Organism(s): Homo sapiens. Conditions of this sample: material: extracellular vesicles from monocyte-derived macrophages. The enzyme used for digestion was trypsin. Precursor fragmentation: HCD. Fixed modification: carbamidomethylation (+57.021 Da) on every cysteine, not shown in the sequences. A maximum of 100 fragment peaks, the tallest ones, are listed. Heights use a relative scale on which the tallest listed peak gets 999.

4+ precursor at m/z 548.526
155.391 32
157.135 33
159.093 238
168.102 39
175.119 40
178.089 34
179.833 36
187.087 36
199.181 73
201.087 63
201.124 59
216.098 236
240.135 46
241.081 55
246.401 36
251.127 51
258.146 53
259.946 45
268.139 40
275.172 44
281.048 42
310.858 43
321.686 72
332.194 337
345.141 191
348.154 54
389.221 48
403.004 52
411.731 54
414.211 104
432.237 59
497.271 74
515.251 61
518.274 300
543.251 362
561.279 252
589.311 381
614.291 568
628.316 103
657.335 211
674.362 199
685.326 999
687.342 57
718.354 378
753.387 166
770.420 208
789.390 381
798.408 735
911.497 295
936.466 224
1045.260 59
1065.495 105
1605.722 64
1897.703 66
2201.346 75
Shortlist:
1. RQEEAALLSQEFAEAWGQK (0.99)
Modifications: none
Calculated mass: 2190.0705 Da
Explained intensity: 78%
Backbone bonds with an ion: 14 of 18
Protein match: Angiotensin-converting enzyme (ACE, P12821)
Residues: 82-100
Taxon: Homo sapiens
Observed mass: 2190.075 Da
Explained peaks: y2 275.17 | y3 332.19 | y4 518.27 | y5 589.31 | y6 718.35 | y7 789.39 | y8 936.47 | y9 1065.50 | b3 414.21 | b4 543.25 | b5 614.29 | b6 685.33 | b7 798.41 | b8 911.50 | b11²⁺ 628.32 | y2-NH3 258.15 | y4-NH3²⁺ 251.13 | b2-NH3 268.14 | a6 657.34 | a7 770.42 | internal-EA 201.09 | internal-LS 201.12 | internal-SQ 216.10 | internal-SQE 345.14 | internal-EFA 348.15 | immonium W 159.09